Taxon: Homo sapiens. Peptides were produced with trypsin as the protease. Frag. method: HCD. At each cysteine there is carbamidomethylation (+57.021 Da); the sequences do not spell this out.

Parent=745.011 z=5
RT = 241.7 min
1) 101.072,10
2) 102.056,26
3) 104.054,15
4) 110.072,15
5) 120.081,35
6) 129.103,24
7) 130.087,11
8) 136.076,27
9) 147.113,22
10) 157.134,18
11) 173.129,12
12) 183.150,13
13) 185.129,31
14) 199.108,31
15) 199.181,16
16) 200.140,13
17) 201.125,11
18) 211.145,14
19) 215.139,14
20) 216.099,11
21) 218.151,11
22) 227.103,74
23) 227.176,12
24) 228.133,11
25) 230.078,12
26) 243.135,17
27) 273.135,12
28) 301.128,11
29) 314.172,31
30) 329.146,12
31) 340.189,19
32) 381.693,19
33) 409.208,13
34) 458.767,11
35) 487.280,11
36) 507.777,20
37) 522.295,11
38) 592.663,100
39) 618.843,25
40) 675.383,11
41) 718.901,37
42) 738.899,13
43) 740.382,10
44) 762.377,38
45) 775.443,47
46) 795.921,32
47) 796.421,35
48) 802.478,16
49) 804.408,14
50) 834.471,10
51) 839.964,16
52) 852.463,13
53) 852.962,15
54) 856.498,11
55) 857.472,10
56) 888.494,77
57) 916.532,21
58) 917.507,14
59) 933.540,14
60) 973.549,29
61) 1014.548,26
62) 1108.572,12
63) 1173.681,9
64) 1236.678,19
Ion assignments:
- immonium Q, 101.072
- immonium E, 102.056
- immonium M, 104.054
- immonium H, 110.072
- y_1-H2O, 129.103
- y_1-NH3, 130.087
- y_1, 147.113
- a_2, 157.134
- int. IP-CO, 183.150
- b_2, 185.129
- int. PE-CO, 199.108
- int. LL-CO, 199.181
- y_2-H2O, 200.140
- y_2-NH3, 201.125
- int. IP, 211.145
- int. IT, 215.139
- int. TN, 216.099
- y_2, 218.151
- int. PE, 227.103
- int. LL, 227.176
- int. NI, 228.133
- int. EL, 243.135
- b_3, 314.172
- int. EIP, 340.189
- y_16 3+, 592.663
- y_11 2+, 618.843
- y_12 2+, 675.383
- y_13 2+, 718.901
- b_13 2+, 738.899
- y_14 2+, 775.443
- b_14 2+, 795.921
- b_14 2+ iso1, 796.421
- y_15 2+, 839.964
- b_15 2+, 852.463
- b_15 2+ iso1, 852.962
- y_16-CH4SO 2+, 856.498
- y_16 2+, 888.494
- y_11, 1236.678
Hits: {"IAELEMGLLHLQQNIEIPEISLPIHPM[Oxidation]ITNVAK": "probable, 90%"}
Mods: oxidation on M27; Chemical formula: C167H278N42O49S2; Matched intensity: 68%; Species: Homo sapiens; Measured neutral mass: 3720.019 Da